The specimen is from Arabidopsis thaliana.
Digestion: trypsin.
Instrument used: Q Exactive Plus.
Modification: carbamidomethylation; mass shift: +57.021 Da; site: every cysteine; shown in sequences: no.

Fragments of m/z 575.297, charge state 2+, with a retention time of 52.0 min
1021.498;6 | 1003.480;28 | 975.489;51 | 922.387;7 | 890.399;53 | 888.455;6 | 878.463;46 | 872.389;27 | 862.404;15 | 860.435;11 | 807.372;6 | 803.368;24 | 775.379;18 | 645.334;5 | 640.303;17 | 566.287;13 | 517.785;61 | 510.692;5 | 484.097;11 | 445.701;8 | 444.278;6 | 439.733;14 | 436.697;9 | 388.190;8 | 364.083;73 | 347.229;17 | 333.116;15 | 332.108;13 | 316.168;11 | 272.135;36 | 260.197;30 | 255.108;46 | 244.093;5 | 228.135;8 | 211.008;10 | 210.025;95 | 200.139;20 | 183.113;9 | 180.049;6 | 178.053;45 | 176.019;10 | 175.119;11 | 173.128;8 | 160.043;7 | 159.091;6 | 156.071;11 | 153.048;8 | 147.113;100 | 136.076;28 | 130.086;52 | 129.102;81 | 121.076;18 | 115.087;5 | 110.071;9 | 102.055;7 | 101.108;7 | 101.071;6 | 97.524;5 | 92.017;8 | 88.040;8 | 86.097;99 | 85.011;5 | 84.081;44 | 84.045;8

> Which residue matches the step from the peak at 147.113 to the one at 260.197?
Between the peaks lies a gap of 113.084, matching leucine or isoleucine (L/I), for which the residue mass is 113.084.

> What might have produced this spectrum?
DRPPSSYSLK (confidence 99%)

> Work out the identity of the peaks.
- y1, 147.113
- y2, 260.197
- y3, 347.229
- y8, 878.463
- y8++, 439.733
- y9++, 517.785
- b2, 272.135
- b6, 640.303
- b7, 803.368
- b8, 890.399
- b8++, 445.701
- b9, 1003.480
- y1-H2O, 129.102
- y1-NH3, 130.086
- b2-NH3, 255.108
- b8-H2O, 872.389
- b8-H2O++, 436.697
- a1, 88.040
- a8, 862.404
- a9, 975.489
- prec-H2O++, 566.287
- immonium K-NH3, 84.081
- immonium L/I, 86.097
- immonium K, 101.108
- immonium Y, 136.076